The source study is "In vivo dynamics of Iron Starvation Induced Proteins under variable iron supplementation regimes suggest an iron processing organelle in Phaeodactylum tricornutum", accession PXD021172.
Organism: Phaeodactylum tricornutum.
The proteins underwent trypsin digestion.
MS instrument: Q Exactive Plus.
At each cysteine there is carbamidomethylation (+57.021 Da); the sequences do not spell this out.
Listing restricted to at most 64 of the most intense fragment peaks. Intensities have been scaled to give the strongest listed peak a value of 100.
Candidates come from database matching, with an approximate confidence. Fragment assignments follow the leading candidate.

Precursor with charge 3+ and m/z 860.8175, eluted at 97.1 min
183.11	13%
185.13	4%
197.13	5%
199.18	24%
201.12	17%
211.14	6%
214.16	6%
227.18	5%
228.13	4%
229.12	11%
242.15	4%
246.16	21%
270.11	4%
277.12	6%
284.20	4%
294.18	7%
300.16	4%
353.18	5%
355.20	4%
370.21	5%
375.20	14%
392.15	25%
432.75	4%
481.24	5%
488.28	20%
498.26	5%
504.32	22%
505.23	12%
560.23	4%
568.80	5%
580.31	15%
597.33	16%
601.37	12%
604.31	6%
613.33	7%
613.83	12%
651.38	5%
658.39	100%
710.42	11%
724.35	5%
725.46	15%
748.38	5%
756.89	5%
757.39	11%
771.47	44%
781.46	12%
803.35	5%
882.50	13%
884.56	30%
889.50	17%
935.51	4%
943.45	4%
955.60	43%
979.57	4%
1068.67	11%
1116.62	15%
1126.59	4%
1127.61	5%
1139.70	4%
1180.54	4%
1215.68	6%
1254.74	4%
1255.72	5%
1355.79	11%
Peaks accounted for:
y2: 246.16
y3: 375.20
y4: 488.28
y5: 601.37
y6: 658.39
y7: 771.47
y8: 884.56
y9: 955.60
y10: 1068.67
y11: 1139.70
y12: 1254.74
y13: 1355.79
b2: 242.15
b3: 370.21
b4: 498.26
b5: 597.33
b6: 710.42
b7: 781.46
b8: 882.50
b3-17: 353.18
b4-17: 481.24
b5-17: 580.31
a2: 214.16
internal LA: 185.13
internal LL-28: 199.18
internal LL: 227.18
internal QV: 228.13
internal VLA: 284.20
internal DAL: 300.16
Leading candidate: QLQQVLATASNATDALALLGLLEAR
Probability correct: 0.99
Mods: none | Calculated mass: 2579.4283 Da | Cleavages seen: 19 of 24 | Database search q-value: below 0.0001 | Source protein: Uncharacterized protein (PHATRDRAFT_42758, B7FPF6) | Position in protein: 489-513 | Observed mass: 2579.431 Da